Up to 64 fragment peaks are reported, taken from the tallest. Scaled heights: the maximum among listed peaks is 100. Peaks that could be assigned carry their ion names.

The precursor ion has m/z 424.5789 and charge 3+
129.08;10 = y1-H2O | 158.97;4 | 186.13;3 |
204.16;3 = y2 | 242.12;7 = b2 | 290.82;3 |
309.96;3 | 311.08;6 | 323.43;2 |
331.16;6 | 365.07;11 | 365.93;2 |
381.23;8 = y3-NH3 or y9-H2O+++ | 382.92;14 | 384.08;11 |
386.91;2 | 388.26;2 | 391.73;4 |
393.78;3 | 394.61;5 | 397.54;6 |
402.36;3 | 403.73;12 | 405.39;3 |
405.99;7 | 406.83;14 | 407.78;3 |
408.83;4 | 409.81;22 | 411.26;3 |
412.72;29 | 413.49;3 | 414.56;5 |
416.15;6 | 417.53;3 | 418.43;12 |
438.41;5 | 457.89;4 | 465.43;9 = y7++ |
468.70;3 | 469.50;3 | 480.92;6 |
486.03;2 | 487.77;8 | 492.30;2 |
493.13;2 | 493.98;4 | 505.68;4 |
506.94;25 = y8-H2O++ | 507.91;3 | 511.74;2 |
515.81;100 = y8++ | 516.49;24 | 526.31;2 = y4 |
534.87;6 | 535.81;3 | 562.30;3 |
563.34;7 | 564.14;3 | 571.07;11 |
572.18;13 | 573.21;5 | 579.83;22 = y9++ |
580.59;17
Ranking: {"IKTFKQQH(+57.02)GK": 0.45, "IKTFK(+57.02)QQHGK": 0.25, "anything else": 0.30}
Same sequence; the site is what is uncertain.

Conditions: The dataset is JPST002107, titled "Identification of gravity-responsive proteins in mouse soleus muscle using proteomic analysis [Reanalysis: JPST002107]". Species: Mus musculus. Sample conditions: strain: C57BL/6J; material: soleus muscle; treatment: hypergravity. Protease: trypsin. What were the spectra measured on? LTQ Orbitrap Elite. Expect fragment mass errors of up to 0.5 m/z.